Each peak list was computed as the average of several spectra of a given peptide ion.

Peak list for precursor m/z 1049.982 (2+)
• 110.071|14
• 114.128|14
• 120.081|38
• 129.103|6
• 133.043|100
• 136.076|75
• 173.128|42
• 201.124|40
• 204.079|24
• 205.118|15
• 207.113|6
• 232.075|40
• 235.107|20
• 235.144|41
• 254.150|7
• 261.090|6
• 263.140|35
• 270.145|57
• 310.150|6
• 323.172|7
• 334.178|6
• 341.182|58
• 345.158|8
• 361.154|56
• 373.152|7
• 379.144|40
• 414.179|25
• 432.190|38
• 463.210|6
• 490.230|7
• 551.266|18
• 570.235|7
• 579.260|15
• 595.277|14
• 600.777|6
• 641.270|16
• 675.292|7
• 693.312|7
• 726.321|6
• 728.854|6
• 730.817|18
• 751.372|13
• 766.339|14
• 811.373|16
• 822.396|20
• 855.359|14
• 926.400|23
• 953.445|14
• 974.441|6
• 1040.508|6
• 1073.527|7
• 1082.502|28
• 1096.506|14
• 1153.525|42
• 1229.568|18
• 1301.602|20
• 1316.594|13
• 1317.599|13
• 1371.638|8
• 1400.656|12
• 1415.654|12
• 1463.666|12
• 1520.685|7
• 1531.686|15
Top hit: SLC(cam)AFGGLDAVTHAMEAYVS - strong
Elemental formula: C91H139N23O30S2
Intensity explained: 48%
Cleavages seen: 9 of 19
Organism: Escherichia coli
Stretches of unproven order: S1-L2, L8-A14, E16-Y18, V19-S20
Peak identities: y2 (205.12) | y14 (1463.67) | y15 (1520.69) | b2 (201.12) | b3 (361.15) | b4 (432.19) | b5 (579.26) | b7 (693.31) | b14 (1400.66) | b15 (1531.69) | b15++ (766.34) | b4-H2O (414.18) | b7-H2O (675.29) | b10-H2O (974.44) | b11-H2O (1073.53) | a2 (173.13) | a5 (551.27) | internal THA (310.15) | internal AYV (334.18) | internal LC(cam)A (345.16) | internal C(cam)AF (379.14) | internal EAYV (463.21) | imm H (110.07) | imm F (120.08) | imm C(cam) (133.04) | imm Y (136.08)

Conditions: Sample source (organism): Escherichia coli. Fragmentation used: HCD.